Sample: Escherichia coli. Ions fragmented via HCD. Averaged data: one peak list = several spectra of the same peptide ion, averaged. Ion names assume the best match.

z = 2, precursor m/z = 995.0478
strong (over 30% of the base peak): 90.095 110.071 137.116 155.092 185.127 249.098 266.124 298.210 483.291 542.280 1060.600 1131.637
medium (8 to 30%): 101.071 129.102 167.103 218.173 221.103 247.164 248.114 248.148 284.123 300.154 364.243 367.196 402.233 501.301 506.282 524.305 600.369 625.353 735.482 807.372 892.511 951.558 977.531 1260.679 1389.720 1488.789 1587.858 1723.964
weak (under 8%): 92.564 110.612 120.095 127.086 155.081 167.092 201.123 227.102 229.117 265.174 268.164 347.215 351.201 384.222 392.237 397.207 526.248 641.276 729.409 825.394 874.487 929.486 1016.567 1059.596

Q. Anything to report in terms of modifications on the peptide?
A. Yes. Modification list: a heavy SILAC label on K3 and a heavy SILAC label on R18.

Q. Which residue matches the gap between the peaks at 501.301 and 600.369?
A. Peak-to-peak difference 99.068; matches valine (V), residue mass 99.068.

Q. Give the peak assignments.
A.
  101.071 Q immonium
  110.071 H immonium
  127.086 int PG-28
  155.081 int PG
  185.127 y1
  201.123 int VE-28
  227.102 int PE
  229.117 int VE
  248.114 b2-18
  249.098 b2-17
  265.174 int QK(+8.01)
  266.124 b2
  268.164 int PGI
  298.210 y2
  364.243 int QK(+8.01)V
  384.222 b3-18
  402.233 b3
  483.291 b4-18
  501.301 b4
  524.305 y4
  600.369 b5
  625.353 y5
  729.409 b6
  892.511 y8
  929.486 b8
  1060.600 y10
  1131.637 y11
  1260.679 y12
  1389.720 y13
  1488.789 y14
  1587.858 y15
  1723.964 y16

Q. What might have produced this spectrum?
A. HQK(+8.01)VVEEAPAPGITPELR(+10.01)
Confidence: confident, 99%
Other possibilities: -

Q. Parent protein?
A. Biotin carboxylase (accC, P24182), residues 236 to 253.